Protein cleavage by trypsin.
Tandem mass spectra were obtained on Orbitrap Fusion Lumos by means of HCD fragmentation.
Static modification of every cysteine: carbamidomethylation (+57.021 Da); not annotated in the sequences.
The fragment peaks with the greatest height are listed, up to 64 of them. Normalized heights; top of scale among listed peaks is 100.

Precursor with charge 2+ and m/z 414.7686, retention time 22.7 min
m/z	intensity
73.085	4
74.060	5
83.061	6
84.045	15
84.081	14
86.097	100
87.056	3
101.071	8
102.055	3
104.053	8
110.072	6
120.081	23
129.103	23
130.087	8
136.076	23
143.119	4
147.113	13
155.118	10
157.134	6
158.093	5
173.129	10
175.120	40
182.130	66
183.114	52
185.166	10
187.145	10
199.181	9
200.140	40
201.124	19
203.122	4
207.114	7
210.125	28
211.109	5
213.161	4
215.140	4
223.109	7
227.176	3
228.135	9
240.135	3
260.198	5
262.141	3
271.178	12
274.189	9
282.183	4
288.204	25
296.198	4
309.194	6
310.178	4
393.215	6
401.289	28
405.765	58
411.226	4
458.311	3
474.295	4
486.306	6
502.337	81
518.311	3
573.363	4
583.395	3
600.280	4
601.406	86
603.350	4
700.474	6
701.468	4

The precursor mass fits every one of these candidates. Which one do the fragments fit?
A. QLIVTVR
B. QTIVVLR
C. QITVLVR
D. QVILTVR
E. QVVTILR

QVVTILR, choice E. b and y ion matches: 4 for A, 3 for B, 3 for C, 5 for D and 7 for E.

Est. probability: 99%
Annotated peaks: 74.06 Imm-T; 84.05 Imm-Q-NH3; 86.10 Imm-L/I; 101.07 a_1+; 158.09 y_1-NH3+; 173.13 internal VT-CO; 175.12 y_1+; 183.11 internal VT-H2O; 187.15 internal TI-CO; 199.18 internal IL-CO; 200.14 a_2+; 201.12 internal VT; 210.13 b_2-H2O+; 211.11 b_2-NH3+; 215.14 internal TI; 227.18 internal IL; 228.14 b_2+; 271.18 y_2-NH3+; 288.20 y_2+; 309.19 b_3-H2O+; 310.18 b_3-NH3+; 401.29 y_3+; 405.77 precursor-H2O++; 411.23 b_4-NH3+; 502.34 y_4+; 583.40 y_5-H2O+; 601.41 y_5+; 700.47 y_6+